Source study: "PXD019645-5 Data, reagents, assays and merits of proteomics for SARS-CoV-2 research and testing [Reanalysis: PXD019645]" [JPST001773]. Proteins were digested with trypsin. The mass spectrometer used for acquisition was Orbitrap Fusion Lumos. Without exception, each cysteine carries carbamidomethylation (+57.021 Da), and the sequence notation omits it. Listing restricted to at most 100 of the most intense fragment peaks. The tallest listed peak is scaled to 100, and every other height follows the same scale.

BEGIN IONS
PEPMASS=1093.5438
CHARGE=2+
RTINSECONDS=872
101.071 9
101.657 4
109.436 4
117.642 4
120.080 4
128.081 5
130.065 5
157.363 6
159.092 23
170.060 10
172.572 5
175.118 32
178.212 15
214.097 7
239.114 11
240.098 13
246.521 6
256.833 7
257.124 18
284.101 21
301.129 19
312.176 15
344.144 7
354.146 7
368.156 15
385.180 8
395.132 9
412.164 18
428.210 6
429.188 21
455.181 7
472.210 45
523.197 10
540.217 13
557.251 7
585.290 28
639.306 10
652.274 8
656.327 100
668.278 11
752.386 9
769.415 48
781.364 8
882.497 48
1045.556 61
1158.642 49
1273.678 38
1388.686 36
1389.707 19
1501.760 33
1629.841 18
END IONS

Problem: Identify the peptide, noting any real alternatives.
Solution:
* WNQQQLDDLYLIAICHR - 0.99

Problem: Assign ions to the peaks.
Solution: 175.118 [y1], 312.176 [y2], 472.210 [y3], 585.290 [y4], 656.327 [y5], 769.415 [y6], 882.497 [y7], 1045.556 [y8], 1158.642 [y9], 1273.678 [y10], 1388.686 [y11], 1501.760 [y12], 1629.841 [y13], 301.129 [b2], 429.188 [b3], 557.251 [b4], 455.181 [y3-17], 639.306 [y5-17], 752.386 [y6-17], 284.101 [b2-17], 412.164 [b3-17], 540.217 [b4-17], 668.278 [b5-17], 781.364 [b6-17], 257.124 [internal QQ], 344.144 [internal LDD], 385.180 [internal QQQ], 101.071 [immonium Q], 159.092 [immonium W]